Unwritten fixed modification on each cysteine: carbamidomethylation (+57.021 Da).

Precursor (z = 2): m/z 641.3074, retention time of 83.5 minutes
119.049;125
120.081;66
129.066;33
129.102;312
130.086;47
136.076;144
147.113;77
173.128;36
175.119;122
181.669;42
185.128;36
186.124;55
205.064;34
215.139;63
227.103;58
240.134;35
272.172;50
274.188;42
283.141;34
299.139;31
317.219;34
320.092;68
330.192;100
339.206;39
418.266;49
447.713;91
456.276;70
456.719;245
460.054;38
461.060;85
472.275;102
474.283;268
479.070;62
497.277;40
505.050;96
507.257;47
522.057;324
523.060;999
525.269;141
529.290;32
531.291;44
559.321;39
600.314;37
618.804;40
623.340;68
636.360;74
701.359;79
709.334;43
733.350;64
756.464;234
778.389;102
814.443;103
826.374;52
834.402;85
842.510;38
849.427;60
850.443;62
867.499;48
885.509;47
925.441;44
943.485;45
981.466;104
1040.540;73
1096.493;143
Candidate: GKDFTSDQEVR
Reliability: 90%
Formula: C53H84N16O21; Backbone bonds with an ion: 7 of 10; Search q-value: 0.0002; Protein's organism: Mycobacterium tuberculosis; Measured neutral mass: 1280.600 Da
Fragment annotation:
119.049;125 (none)
120.081;66 (immonium F)
129.066;33 (none)
129.102;312 (none)
130.086;47 (none)
136.076;144 (none)
147.113;77 (none)
173.128;36 (none)
175.119;122 (y1)
181.669;42 (none)
185.128;36 (none)
186.124;55 (b2)
205.064;34 (none)
215.139;63 (none)
227.103;58 (none)
240.134;35 (none)
272.172;50 (none)
274.188;42 (y2)
283.141;34 (b3-H2O)
299.139;31 (none)
317.219;34 (none)
320.092;68 (none)
330.192;100 (none)
339.206;39 (none)
418.266;49 (none)
447.713;91 (none)
456.276;70 (none)
456.719;245 (none)
460.054;38 (none)
461.060;85 (none)
472.275;102 (none)
474.283;268 (none)
479.070;62 (none)
497.277;40 (none)
505.050;96 (none)
507.257;47 (none)
522.057;324 (none)
523.060;999 (none)
525.269;141 (none)
529.290;32 (none)
531.291;44 (y4)
559.321;39 (none)
600.314;37 (none)
618.804;40 (none)
623.340;68 (none)
636.360;74 (none)
701.359;79 (none)
709.334;43 (none)
733.350;64 (y6)
756.464;234 (none)
778.389;102 (none)
814.443;103 (none)
826.374;52 (none)
834.402;85 (y7)
842.510;38 (none)
849.427;60 (none)
850.443;62 (none)
867.499;48 (none)
885.509;47 (none)
925.441;44 (none)
943.485;45 (none)
981.466;104 (y8)
1040.540;73 (none)
1096.493;143 (y9)

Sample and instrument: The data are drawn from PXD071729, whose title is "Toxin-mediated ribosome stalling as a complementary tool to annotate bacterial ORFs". The analysed material came from Mycobacterium tuberculosis H37Rv. The digestion used trypsin. The mass spectrometer was Orbitrap Eclipse.